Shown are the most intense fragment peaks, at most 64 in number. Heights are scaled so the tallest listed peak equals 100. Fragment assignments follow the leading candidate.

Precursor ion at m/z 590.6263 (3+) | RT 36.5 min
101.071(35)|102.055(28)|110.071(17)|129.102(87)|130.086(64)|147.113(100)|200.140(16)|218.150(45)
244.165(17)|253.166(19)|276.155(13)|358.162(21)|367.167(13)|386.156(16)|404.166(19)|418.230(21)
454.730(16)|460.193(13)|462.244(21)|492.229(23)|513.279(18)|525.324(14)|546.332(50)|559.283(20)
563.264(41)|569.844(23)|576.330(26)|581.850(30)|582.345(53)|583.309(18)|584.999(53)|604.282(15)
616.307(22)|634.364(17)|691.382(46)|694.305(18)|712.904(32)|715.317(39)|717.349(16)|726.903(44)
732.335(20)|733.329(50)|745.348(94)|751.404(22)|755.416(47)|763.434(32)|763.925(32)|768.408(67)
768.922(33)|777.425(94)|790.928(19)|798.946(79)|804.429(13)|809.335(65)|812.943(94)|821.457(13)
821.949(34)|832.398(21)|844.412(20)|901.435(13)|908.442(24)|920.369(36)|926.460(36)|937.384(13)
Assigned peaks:
147.113	y(1)+ +K
583.309	y(5)+
926.460	y(9)+
559.283	b(5)+
616.307	b(6)+ +G
745.348	b(7)+ +E
844.412	b(8)+ +V
901.435	b(9)+ +G
129.102	y(1)-H2O+
130.086	y(1)-NH3+
908.442	y(9)-H2O+
454.730	y(9)-H2O++
717.349	a(7)+
101.071	imm Q
102.055	imm E
Best hit: SRSLDGEVGTGQYATTK - probable
Modifications: none
Calculated mass: 1768.8592 Da
Precursor mass error: -1.2 ppm
Explained intensity: 27%
Peptide ends: one end was not made by the enzyme

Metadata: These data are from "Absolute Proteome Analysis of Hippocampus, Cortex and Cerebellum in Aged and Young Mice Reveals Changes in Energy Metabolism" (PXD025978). The sample analysed here came from Mus musculus. Sample conditions: strain: C57BL/10J; extract: SDS lysate, MED FASP LysC and trypsin digest. Protein cleavage by trypsin. Spectra were recorded on Q Exactive HF using HCD fragmentation.